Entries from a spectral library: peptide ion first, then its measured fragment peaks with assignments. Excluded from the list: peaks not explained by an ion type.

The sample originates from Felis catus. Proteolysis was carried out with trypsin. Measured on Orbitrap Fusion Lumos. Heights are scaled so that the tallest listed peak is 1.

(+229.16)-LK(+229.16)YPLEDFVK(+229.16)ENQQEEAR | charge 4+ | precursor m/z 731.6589
<peaks>
#1 120.081 0.12 <immonium F>
#2 175.119 0.27 <y1>
#3 230.170 0.77 <cleaved tag>
#4 246.156 0.63 <y2>
#5 343.255 0.11 <b1>
#6 350.760 0.40 <b2++>
#7 375.198 0.11 <y3>
#8 432.292 0.80 <b3++>
#9 537.360 0.19 <b5++>
#10 601.881 0.23 <b6++>
#11 632.299 0.11 <y5>
#12 641.065 0.15 <b10+++>
#13 659.395 1.00 <b7++>
#14 680.855 0.11 <y9++>
#15 684.083 0.10 <b11+++>
#16 722.094 0.23 <b12+++>
#17 727.155 0.19 <precursor-H2O++++>
#18 727.405 0.56 <precursor-NH3++++>
#19 727.653 0.53 <precursor-NH3++++ iso1>
#20 764.778 0.26 <b13+++>
#21 782.463 0.27 <b9++>
#22 803.923 0.77 <y11++>
#23 807.466 0.15 <b14+++>
#24 850.480 0.30 <b15+++>
#25 861.129 0.26 <y17+++>
#26 861.445 0.31 <y12++>
#27 863.579 0.11 <b3>
#28 874.403 0.33 <y7>
#29 893.493 0.43 <b16+++>
#30 925.961 0.19 <y13++>
#31 926.460 0.28 <y13++ iso1>
#32 982.498 0.17 <y14++>
#33 1003.448 0.13 <y8>
#34 1031.026 0.71 <y15++>
#35 1112.562 0.17 <y16++>
</peaks>
Est. probability: 99%

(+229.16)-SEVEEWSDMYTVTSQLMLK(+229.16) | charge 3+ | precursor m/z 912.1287
<peaks>
#1 104.053 0.15 <immonium M>
#2 136.076 0.39 <immonium Y>
#3 159.092 0.40 <immonium W>
#4 173.128 0.09 <internal TV-CO>
#5 201.123 0.19 <internal TV>
#6 216.097 0.10 <internal SQ>
#7 230.170 0.38 <cleaved tag>
#8 376.276 0.89 <y1>
#9 446.246 0.18 <b2>
#10 489.361 0.57 <y2>
#11 545.314 0.21 <b3>
#12 620.401 0.68 <y3>
#13 674.356 0.34 <b4>
#14 733.487 0.39 <y4>
#15 803.399 1.00 <b5>
#16 844.520 0.14 <y5-NH3>
#17 948.575 0.20 <y6>
#18 989.479 0.41 <b6>
#19 1049.617 0.30 <y7>
#20 1191.537 0.91 <b8>
#21 1322.580 0.34 <b9>
</peaks>
Est. probability: 99%

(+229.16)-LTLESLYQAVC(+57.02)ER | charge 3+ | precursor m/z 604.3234
<peaks>
#1 136.076 0.88 <immonium Y>
#2 175.119 0.16 <y1>
#3 230.170 1.00 <cleaved tag>
#4 343.254 0.17 <b1>
#5 444.305 0.19 <b2>
#6 464.191 0.26 <y3>
#7 557.388 0.21 <b3>
#8 563.261 0.21 <y4>
#9 634.299 0.61 <y5>
#10 686.430 0.37 <b4>
#11 745.329 0.19 <y6-NH3>
#12 755.450 0.49 <b5-H2O>
#13 762.355 0.61 <y6>
#14 773.460 0.82 <b5>
#15 868.537 0.24 <b6-H2O>
#16 886.547 0.49 <b6>
#17 925.420 0.40 <y7>
</peaks>
Est. probability: 99%

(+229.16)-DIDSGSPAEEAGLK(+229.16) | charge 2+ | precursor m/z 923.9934
<peaks>
#1 230.169 0.86 <cleaved tag>
#2 345.197 0.56 <b1>
#3 376.275 0.71 <y1>
#4 430.285 0.14 <a2>
#5 458.280 0.16 <b2>
#6 489.359 0.18 <y2>
#7 546.381 0.34 <y3>
#8 573.307 1.00 <b3>
#9 617.418 0.36 <y4>
#10 660.338 0.27 <b4>
#11 717.362 0.24 <b5>
#12 746.459 0.24 <y5>
#13 776.393 0.21 <a6>
#14 786.377 0.14 <b6-H2O>
#15 804.392 0.72 <b6>
#16 875.502 0.17 <y6>
#17 914.986 0.59 <precursor-H2O++>
#18 972.481 0.16 <b8>
#19 1043.591 0.82 <y8>
#20 1101.523 0.20 <b9>
#21 1130.626 0.19 <y9>
#22 1187.641 0.18 <y10>
#23 1230.567 0.41 <b10>
#24 1274.676 0.47 <y11>
#25 1301.601 0.15 <b11>
#26 1358.628 0.22 <b12>
#27 1389.701 0.20 <y12>
#28 1471.707 0.26 <b13>
#29 1502.794 0.19 <y13>
</peaks>
Est. probability: 99%

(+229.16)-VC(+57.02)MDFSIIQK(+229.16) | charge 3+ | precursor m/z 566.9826
<peaks>
#1 101.071 0.09 <immonium Q>
#2 120.081 0.51 <immonium F>
#3 230.170 0.78 <cleaved tag>
#4 247.075 0.15 <internal MD>
#5 329.239 0.16 <b1>
#6 376.276 1.00 <y1>
#7 486.327 0.20 <y2-H2O>
#8 487.307 0.29 <y2-NH3>
#9 489.270 0.27 <b2>
#10 504.335 0.93 <y2>
#11 617.418 0.80 <y3>
#12 735.337 0.96 <b4>
#13 882.406 0.32 <b5>
#14 951.426 0.85 <b6-H2O>
#15 969.437 0.86 <b6>
#16 1082.530 0.27 <b7>
</peaks>
Est. probability: 99%

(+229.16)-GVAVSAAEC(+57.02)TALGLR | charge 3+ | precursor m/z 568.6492
<peaks>
#1 133.043 0.15 <immonium C(cam)>
#2 175.118 0.29 <y1>
#3 230.170 1.00 <cleaved tag>
#4 457.296 0.59 <b3>
#5 529.345 0.36 <y5>
#6 556.365 0.47 <b4>
#7 625.384 0.51 <b5-H2O>
#8 630.391 0.34 <y6>
#9 643.396 0.50 <b5>
#10 714.432 0.48 <b6>
#11 785.473 0.32 <b7>
#12 790.421 0.49 <y7>
#13 914.509 0.21 <b8>
#14 919.459 0.36 <y8>
</peaks>
Est. probability: 99%